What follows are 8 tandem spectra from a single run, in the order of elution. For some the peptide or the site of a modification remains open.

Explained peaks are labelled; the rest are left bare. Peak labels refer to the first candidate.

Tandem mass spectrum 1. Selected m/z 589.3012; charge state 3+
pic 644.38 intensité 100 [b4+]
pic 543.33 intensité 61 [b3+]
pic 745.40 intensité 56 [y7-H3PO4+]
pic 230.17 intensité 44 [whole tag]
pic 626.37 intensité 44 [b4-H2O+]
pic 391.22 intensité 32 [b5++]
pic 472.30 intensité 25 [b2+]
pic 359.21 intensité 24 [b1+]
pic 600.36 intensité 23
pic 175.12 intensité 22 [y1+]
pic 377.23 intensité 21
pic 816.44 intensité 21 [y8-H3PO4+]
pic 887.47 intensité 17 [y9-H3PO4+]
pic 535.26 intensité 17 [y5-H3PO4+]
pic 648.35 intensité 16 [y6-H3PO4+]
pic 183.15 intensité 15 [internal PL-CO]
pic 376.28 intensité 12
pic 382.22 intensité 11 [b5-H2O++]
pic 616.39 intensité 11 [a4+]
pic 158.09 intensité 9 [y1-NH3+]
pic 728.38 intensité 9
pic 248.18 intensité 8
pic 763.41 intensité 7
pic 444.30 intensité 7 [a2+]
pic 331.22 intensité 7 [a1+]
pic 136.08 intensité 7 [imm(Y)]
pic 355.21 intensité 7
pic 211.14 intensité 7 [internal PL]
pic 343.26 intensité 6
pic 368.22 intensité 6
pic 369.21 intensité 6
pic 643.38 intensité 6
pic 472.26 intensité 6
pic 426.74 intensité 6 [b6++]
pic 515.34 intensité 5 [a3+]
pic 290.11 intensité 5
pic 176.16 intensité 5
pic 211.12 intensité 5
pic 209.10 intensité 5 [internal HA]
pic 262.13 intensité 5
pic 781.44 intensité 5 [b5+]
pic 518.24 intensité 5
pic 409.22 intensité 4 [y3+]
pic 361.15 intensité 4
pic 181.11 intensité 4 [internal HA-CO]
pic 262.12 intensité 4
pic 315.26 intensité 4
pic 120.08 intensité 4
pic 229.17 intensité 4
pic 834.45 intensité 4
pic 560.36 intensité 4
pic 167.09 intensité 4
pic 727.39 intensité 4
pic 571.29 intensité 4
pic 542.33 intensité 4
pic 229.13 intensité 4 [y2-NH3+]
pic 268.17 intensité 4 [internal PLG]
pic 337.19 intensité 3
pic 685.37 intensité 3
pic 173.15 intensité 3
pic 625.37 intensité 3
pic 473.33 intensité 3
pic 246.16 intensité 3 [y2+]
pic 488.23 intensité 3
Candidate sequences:
1) (+229.16)-ELATHAAPLGS(+79.97)YAR [almost certain, 99%]
Formula: C72[13C]4H122N20[15N]O25P | Calculated mass: 1764.8763 Da | Error: +3.1 ppm | Explained intensity: 74% | Bonds covered: 9 of 13 | Protein: Apical junction component 1 homolog (Ajm1, A2AJA9) | Protein's organism: Mus musculus | Residues whose order the peaks leave open: A7-S11

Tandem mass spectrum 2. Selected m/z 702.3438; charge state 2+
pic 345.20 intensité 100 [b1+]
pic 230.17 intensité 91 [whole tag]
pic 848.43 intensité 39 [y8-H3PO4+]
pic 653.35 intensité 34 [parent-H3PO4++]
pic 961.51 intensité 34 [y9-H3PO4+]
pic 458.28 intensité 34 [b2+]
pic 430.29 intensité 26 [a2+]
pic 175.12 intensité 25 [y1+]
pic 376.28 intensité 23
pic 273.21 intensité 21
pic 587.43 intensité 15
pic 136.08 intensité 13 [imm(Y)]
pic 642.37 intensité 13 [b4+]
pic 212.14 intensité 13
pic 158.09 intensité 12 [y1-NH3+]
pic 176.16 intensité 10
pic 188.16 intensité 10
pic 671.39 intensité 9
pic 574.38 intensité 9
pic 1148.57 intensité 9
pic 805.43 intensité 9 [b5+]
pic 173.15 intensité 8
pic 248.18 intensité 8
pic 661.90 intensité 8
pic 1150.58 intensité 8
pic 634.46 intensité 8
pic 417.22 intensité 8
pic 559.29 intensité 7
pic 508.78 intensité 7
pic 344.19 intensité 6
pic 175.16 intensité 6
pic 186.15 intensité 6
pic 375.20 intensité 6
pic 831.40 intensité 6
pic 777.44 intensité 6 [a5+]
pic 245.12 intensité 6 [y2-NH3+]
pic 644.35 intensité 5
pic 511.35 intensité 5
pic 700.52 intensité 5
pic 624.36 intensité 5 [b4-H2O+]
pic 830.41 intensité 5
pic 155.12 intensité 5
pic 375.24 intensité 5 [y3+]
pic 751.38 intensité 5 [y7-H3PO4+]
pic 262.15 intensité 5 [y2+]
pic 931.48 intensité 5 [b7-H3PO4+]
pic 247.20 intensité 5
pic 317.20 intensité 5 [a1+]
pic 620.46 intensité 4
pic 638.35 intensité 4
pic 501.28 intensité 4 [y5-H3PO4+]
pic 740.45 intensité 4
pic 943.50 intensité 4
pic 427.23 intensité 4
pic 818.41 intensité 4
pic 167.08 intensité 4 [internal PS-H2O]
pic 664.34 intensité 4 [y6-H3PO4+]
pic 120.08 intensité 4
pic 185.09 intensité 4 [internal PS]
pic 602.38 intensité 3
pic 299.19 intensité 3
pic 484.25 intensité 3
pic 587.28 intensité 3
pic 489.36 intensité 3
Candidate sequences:
1) (+229.16)-DIPSYGS(+79.97)LSR [almost certain, 99%]
Formula: C55[13C]4H96N14[15N]O22P | Calculated mass: 1402.6697 Da | Error: +2.4 ppm | Explained intensity: 63% | Bonds covered: 7 of 9 | Protein: Splicing regulator ARVCF (Arvcf, P98203) | Protein's organism: Mus musculus | Residues whose order the peaks leave open: P3-S4, G6-S7

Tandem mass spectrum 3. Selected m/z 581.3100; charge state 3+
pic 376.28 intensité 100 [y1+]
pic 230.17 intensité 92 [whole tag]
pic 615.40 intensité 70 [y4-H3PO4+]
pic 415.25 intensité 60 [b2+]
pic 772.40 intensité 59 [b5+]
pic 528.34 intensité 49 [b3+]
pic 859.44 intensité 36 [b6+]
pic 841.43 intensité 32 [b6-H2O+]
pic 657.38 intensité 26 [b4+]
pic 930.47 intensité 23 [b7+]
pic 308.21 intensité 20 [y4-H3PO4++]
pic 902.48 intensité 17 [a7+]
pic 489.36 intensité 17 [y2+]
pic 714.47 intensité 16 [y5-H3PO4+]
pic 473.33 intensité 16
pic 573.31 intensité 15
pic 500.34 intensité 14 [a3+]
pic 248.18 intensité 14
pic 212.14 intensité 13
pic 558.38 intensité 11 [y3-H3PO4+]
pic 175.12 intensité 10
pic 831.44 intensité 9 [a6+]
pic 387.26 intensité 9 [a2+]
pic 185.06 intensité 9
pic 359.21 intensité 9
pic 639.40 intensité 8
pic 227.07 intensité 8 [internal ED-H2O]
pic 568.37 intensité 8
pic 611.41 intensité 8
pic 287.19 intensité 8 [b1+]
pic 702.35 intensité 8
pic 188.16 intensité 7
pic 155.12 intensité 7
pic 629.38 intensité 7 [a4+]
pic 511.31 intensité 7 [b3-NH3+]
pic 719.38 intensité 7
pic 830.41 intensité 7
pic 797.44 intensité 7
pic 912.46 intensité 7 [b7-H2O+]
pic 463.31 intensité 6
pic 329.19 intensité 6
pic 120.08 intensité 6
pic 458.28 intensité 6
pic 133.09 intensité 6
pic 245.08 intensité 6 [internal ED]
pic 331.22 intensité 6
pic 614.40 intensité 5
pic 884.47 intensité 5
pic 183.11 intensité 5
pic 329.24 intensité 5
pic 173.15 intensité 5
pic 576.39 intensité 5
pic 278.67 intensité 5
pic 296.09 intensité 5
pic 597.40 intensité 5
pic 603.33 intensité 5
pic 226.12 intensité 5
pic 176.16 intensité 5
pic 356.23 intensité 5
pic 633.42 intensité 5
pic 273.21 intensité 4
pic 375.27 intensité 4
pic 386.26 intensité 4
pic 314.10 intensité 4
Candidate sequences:
1) (+229.16)-GQLEDSAVGS(+79.97)LK(+229.16) [almost certain, 99%]
Formula: C66[13C]8H127N16[15N]2O27P | Calculated mass: 1740.9065 Da | Error: +1.0 ppm | Explained intensity: 72% | Bonds covered: 9 of 11 | Protein: Sorting nexin-16 (Snx16, Q8C080) | Protein's organism: Mus musculus | Residues whose order the peaks leave open: V8-S10

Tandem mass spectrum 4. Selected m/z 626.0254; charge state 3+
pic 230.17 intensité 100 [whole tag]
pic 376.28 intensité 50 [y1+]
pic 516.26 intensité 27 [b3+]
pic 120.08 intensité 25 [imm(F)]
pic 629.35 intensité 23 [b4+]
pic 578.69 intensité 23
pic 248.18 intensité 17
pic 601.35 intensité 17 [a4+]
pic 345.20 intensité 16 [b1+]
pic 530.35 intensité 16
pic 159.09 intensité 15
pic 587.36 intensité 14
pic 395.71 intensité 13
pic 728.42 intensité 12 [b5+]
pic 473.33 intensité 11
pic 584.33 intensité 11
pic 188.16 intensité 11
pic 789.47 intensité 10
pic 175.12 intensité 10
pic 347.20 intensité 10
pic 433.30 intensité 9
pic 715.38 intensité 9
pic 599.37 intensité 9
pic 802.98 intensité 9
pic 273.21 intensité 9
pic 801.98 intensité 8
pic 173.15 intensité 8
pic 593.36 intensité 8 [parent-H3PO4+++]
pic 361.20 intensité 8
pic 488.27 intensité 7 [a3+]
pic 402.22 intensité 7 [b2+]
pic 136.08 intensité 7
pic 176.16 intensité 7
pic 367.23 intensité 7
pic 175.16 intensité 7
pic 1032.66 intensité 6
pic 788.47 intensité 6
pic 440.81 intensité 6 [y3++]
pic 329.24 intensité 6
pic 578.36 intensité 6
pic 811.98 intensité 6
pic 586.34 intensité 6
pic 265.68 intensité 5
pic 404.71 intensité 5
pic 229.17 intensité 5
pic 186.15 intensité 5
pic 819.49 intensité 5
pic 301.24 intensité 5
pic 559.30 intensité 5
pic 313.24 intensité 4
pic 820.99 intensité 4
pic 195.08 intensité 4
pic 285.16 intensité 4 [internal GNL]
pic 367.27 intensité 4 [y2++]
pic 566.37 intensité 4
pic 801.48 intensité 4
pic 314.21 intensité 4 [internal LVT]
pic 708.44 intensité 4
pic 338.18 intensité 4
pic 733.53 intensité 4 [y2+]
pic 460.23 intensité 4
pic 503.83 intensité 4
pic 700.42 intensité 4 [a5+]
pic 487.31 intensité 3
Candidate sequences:
1) (+229.16)-DGNLVTS(+79.97)FK(+229.16)K(+229.16) [more likely than not, 65%]
2) (+229.16)-DGNLVT(+79.97)SFK(+229.16)K(+229.16) [less likely, 30%]
Too few site-determining ions to place the modification firmly.
Protein: Histone deacetylase 9 (Hdac9, Q99N13) | Protein's organism: Mus musculus

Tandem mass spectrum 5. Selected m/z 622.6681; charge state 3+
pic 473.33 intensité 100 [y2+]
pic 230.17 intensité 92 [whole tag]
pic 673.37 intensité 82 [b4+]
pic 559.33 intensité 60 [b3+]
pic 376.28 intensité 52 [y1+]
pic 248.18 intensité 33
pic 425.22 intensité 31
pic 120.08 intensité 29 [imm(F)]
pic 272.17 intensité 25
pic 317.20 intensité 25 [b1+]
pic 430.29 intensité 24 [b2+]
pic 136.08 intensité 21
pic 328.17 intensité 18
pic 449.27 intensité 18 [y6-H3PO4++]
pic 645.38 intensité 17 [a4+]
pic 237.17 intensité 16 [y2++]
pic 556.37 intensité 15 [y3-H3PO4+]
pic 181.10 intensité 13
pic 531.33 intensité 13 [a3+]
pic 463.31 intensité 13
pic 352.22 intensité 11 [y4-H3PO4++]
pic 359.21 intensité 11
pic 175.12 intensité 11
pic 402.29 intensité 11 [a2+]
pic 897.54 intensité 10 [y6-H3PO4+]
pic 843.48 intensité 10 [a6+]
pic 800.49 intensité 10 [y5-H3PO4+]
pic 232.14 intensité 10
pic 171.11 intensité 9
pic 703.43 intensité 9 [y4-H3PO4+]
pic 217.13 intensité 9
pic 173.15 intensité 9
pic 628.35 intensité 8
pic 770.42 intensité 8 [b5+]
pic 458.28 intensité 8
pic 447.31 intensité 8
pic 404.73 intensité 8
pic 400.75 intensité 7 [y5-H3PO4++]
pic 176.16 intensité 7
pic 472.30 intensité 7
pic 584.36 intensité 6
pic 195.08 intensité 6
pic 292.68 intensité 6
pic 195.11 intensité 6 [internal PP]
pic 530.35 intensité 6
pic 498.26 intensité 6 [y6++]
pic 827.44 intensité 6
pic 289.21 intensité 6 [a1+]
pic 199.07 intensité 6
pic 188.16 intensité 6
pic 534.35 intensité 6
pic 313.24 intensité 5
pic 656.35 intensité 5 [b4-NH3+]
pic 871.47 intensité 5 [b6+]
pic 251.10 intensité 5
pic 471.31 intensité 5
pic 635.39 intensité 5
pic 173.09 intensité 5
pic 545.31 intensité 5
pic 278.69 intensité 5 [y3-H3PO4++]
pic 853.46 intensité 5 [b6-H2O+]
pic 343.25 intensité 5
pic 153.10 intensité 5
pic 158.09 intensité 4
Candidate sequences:
1) (+229.16)-SLENPTPPFT(+79.97)PK(+229.16) [almost certain, 99%]
Formula: C77[13C]8H135N16[15N]2O26P | Calculated mass: 1864.9742 Da | Error: +4.4 ppm | Explained intensity: 65% | Bonds covered: 8 of 11 | Protein: Rho guanine nucleotide exchange factor 11 (Arhgef11, Q68FM7) | Protein's organism: Mus musculus | Residues whose order the peaks leave open: P7-T10

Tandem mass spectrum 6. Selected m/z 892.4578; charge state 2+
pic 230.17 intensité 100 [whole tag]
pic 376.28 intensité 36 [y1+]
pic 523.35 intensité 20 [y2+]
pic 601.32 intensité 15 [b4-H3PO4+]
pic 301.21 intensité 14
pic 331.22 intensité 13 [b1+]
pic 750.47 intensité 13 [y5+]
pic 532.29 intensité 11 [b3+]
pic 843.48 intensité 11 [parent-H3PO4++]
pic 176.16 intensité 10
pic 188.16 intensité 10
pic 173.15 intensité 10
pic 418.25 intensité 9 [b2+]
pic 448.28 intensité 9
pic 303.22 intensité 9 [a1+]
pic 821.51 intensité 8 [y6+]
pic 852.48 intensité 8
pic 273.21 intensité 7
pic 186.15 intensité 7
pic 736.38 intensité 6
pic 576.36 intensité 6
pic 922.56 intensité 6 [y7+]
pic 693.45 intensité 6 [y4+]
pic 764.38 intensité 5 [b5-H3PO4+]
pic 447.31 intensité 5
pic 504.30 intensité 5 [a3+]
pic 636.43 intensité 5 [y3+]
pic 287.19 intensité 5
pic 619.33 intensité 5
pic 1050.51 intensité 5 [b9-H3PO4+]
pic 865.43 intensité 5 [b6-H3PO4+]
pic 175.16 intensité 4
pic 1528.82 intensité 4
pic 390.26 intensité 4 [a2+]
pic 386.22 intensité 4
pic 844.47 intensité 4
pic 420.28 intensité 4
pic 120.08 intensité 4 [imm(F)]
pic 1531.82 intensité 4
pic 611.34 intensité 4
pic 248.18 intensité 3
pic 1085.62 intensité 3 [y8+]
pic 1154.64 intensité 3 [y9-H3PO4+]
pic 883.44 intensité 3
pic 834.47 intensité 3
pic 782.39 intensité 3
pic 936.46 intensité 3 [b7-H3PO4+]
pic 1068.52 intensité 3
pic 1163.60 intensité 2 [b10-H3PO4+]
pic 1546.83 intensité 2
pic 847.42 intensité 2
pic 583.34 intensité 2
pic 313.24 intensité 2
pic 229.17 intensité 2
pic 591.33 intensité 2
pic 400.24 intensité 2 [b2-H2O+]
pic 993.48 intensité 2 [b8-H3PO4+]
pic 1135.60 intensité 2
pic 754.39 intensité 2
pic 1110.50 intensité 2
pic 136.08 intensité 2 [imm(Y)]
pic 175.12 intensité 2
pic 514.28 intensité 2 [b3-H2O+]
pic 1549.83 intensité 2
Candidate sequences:
1) (+229.16)-TSNS(+79.97)YTAGGLFK(+229.16) [highly likely, 85%]
2) (+229.16)-TSNSYT(+79.97)AGGLFK(+229.16) [less likely, 10%]
Too few site-determining ions to place the modification firmly.
Formula: C71[13C]8H125N16[15N]2O26P | Calculated mass: 1782.8959 Da | Error: +2.9 ppm | Explained intensity: 65% | Bonds covered: 11 of 11 | Protein: FERM domain-containing protein 4A (Frmd4a, Q8BIE6) | Protein's organism: Mus musculus | Residues whose order the peaks leave open: none

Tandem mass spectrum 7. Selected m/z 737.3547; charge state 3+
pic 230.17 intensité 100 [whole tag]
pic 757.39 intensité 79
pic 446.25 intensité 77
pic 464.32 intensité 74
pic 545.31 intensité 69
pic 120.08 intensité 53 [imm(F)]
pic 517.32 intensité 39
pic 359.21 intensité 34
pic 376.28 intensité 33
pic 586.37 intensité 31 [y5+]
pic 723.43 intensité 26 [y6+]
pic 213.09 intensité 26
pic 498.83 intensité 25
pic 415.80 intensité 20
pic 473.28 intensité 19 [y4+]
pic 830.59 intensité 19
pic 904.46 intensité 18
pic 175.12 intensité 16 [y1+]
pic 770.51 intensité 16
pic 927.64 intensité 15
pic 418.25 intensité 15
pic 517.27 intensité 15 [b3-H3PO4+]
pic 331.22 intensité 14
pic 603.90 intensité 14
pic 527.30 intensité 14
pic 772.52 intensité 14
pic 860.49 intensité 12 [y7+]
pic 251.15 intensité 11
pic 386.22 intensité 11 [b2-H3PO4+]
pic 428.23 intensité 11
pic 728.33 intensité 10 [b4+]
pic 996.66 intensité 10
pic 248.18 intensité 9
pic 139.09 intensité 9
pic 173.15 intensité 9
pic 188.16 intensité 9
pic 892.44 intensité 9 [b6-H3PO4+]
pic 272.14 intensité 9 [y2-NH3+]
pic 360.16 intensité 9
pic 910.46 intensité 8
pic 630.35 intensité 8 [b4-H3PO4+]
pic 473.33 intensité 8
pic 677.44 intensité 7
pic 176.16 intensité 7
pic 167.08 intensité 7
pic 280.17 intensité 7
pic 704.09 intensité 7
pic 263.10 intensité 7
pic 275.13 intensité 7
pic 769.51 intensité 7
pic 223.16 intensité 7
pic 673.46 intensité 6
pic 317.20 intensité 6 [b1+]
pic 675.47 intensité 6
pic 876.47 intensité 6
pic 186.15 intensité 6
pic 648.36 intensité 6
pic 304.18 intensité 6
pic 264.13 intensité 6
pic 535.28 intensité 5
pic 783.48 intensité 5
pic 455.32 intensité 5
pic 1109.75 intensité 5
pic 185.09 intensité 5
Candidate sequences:
1) (+229.16)-SS(+79.97)MLFDTMQHHLALNR [more likely than not, 65%]
2) (+229.16)-SSMLFDT(+79.97)MQHHLALNR [less likely, 30%]
Too few site-determining ions to place the modification firmly.
Protein: Microtubule-associated protein 1B (Map1b, P14873) | Protein's organism: Mus musculus

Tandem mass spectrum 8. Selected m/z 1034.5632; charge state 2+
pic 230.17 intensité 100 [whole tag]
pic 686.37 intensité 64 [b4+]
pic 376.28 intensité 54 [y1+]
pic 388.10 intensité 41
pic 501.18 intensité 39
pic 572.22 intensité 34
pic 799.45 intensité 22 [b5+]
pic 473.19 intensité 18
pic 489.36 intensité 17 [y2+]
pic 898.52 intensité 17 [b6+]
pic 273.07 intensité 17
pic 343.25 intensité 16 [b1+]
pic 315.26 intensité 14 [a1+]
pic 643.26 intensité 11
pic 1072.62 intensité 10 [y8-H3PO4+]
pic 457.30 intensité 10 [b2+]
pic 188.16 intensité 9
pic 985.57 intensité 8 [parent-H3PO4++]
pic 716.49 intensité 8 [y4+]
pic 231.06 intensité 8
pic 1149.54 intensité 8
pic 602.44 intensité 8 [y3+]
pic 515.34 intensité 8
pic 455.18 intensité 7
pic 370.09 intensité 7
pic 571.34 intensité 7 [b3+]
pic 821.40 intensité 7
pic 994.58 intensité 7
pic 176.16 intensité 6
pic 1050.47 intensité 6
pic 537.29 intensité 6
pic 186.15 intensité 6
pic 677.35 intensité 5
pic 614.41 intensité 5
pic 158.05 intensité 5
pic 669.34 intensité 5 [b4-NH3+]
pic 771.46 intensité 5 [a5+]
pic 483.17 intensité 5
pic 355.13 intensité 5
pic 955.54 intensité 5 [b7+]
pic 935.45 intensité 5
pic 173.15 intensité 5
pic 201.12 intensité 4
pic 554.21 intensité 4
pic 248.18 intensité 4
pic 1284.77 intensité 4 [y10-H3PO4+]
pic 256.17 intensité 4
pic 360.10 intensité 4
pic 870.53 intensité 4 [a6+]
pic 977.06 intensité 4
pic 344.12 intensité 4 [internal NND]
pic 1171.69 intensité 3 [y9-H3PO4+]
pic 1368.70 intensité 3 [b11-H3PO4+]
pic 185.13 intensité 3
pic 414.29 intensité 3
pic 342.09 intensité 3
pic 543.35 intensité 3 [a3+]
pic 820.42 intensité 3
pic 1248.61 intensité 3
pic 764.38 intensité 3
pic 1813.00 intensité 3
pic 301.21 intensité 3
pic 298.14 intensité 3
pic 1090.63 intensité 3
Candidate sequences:
1) (+229.16)-LNNDLVGS(+79.97)TENLLK(+229.16) [more likely than not, 65%]
2) (+229.16)-LNNDLVGST(+79.97)ENLLK(+229.16) [less likely, 30%]
Too few site-determining ions to place the modification firmly.
Protein: Macoilin (Maco1, Q7TQE6) | Protein's organism: Mus musculus

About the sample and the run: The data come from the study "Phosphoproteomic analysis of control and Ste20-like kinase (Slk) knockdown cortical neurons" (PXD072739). Taxon: Mus musculus. The study asks which phosphorylation sites in mouse cortical neurons depend on the kinase SLK. Cultured neurons were transduced with control or shRNA against Slk lentivirus (5 replicates each), TMT10plex-labelled, combined, phospho-enriched and fractionated, so each run holds all conditions mixed. Conditions of this sample: material: cultured cortical neurons; time: 14-15 days in vitro; medium: Basal Medium Eagle with B-27, FBS, glucose, L-glutamine; extract: phosphopeptide enrichment; mixed conditions: control vector (channels 126-128C) and Slk knockdown shRNA (channels 129N-131). Proteins were cut into peptides with trypsin. The spectra come from Q Exactive, and fragmentation was by HCD.